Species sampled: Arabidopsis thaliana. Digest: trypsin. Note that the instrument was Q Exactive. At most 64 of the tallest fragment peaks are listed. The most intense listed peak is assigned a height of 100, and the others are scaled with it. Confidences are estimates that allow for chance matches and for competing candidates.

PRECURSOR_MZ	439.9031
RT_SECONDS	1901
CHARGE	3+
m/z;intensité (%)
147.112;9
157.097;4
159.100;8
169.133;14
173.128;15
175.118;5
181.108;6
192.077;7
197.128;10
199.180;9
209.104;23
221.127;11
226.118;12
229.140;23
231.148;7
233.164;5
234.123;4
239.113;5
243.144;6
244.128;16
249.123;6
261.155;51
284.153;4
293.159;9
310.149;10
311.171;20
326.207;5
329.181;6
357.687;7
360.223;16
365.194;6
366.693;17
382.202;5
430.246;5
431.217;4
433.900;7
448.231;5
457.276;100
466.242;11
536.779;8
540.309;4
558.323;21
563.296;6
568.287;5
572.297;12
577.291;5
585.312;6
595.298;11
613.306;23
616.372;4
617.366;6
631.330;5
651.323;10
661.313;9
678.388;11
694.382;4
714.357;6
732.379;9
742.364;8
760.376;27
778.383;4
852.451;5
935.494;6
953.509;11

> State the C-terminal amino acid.
Lysine, K.

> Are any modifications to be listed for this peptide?
No modification to report.

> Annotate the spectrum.
147.112 y1, 157.097 b2, 169.133 int PV-CO, 181.108 int AH-CO, 197.128 int PV, 209.104 int AH, 221.127 int TF-CO, 229.140 y4^2, 239.113 int HT, 243.144 y2-H2O, 244.128 y2-NH3, 249.123 int TF, 261.155 y2, 310.149 int AHT, 311.171 int PVN, 360.223 y3, 365.194 b4, 431.217 b8^2, 433.900 precursor-H2O^3, 448.231 b5-H2O, 457.276 y4, 466.242 b5, 536.779 y9-H2O^2, 540.309 y5-H2O, 558.323 y5, 572.297 y10-H2O^2, 577.291 b11-H2O^2, 585.312 a6, 595.298 b6-H2O, 613.306 b6, 732.379 a7, 742.364 b7-H2O, 760.376 b7, 852.451 y7, 935.494 y8-H2O, 953.509 y8

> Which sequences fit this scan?
GVAHTFFTPVNK
Estimated confidence: 99%

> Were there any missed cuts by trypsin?
Missed sites: 0.

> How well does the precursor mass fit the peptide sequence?
The expected m/z is 439.9032, making the error -0.2 ppm.

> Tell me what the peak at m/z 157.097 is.
The peak at m/z 157.097 is the ion b2, which here means the first 2 residues (GV), charge 1+.

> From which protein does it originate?
RNA helicase (AN1_LOCUS3243, A0A654EGA1), residues 464 to 475.